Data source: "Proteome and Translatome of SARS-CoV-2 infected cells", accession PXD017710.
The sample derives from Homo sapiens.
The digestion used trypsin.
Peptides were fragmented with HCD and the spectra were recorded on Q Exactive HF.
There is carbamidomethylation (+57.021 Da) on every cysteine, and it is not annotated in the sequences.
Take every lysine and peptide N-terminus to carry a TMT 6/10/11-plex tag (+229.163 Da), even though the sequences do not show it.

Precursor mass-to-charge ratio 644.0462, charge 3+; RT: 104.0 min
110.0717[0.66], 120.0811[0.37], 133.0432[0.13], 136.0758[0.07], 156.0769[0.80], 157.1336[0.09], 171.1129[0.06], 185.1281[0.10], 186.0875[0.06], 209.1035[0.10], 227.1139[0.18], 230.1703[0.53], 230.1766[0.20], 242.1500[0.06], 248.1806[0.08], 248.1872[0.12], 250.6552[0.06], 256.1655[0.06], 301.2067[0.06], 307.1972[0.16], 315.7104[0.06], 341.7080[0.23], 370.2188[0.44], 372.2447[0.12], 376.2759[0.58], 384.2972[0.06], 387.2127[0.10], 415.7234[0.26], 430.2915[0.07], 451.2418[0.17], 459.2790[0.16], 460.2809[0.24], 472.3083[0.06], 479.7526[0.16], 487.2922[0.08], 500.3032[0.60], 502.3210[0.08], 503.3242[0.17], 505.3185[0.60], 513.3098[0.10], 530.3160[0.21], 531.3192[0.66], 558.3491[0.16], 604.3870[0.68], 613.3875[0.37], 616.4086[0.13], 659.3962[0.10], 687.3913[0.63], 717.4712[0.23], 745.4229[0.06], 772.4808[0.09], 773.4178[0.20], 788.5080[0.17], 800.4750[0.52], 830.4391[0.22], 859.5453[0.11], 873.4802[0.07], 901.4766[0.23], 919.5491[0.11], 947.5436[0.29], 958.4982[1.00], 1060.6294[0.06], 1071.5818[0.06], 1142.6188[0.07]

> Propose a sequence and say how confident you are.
{"AAQLCGAGLAAIVEK": "99%"}

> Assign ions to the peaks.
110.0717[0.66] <n/a>, 120.0811[0.37] <n/a>, 133.0432[0.13] <immonium C(cam)>, 136.0758[0.07] <n/a>, 156.0769[0.80] <n/a>, 157.1336[0.09] <n/a>, 171.1129[0.06] <n/a>, 185.1281[0.10] <n/a>, 186.0875[0.06] <internal GAG>, 209.1035[0.10] <n/a>, 227.1139[0.18] <n/a>, 230.1703[0.53] <intact tag>, 230.1766[0.20] <n/a>, 242.1500[0.06] <internal AGL>, 248.1806[0.08] <n/a>, 248.1872[0.12] <n/a>, 250.6552[0.06] <n/a>, 256.1655[0.06] <internal LAA>, 301.2067[0.06] <b1>, 307.1972[0.16] <n/a>, 315.7104[0.06] <n/a>, 341.7080[0.23] <n/a>, 370.2188[0.44] <n/a>, 372.2447[0.12] <b2>, 376.2759[0.58] <y1>, 384.2972[0.06] <n/a>, 387.2127[0.10] <n/a>, 415.7234[0.26] <n/a>, 430.2915[0.07] <n/a>, 451.2418[0.17] <n/a>, 459.2790[0.16] <n/a>, 460.2809[0.24] <n/a>, 472.3083[0.06] <a3>, 479.7526[0.16] <n/a>, 487.2922[0.08] <n/a>, 500.3032[0.60] <b3>, 502.3210[0.08] <n/a>, 503.3242[0.17] <n/a>, 505.3185[0.60] <y2>, 513.3098[0.10] <n/a>, 530.3160[0.21] <n/a>, 531.3192[0.66] <n/a>, 558.3491[0.16] <n/a>, 604.3870[0.68] <y3>, 613.3875[0.37] <b4>, 616.4086[0.13] <n/a>, 659.3962[0.10] <n/a>, 687.3913[0.63] <n/a>, 717.4712[0.23] <y4>, 745.4229[0.06] <a5>, 772.4808[0.09] <n/a>, 773.4178[0.20] <b5>, 788.5080[0.17] <y5>, 800.4750[0.52] <n/a>, 830.4391[0.22] <b6>, 859.5453[0.11] <y6>, 873.4802[0.07] <a7>, 901.4766[0.23] <b7>, 919.5491[0.11] <n/a>, 947.5436[0.29] <n/a>, 958.4982[1.00] <b8>, 1060.6294[0.06] <n/a>, 1071.5818[0.06] <b9>, 1142.6188[0.07] <b10>

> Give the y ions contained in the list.
y1, y2, y3, y4, y5 and y6.

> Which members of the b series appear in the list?
b1, b2, b3, b4, b5, b6, b7, b8, b9 and b10.

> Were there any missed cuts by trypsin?
None were missed.

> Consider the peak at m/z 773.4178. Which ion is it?
At m/z 773.4178 the ion is b5, which denotes the first 5 residues (AAQLC), charge 1+.